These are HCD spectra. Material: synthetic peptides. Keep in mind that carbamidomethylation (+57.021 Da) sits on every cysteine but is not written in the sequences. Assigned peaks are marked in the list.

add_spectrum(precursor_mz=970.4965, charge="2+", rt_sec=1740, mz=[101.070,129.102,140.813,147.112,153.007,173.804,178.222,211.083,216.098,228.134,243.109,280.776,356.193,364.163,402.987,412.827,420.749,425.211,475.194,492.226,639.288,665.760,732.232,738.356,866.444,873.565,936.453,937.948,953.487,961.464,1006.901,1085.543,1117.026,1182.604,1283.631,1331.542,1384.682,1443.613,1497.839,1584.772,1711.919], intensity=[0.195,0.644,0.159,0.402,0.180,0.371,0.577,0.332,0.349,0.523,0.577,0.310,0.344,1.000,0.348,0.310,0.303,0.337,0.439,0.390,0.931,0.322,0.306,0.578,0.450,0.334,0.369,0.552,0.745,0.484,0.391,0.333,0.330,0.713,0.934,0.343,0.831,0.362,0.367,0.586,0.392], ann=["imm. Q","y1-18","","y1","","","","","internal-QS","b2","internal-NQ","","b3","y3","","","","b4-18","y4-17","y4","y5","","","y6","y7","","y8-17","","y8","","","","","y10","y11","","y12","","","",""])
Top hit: LNQSLTTTQSKVFQCGK, probability 0.99
Precursor neutral mass: 1938.978 Da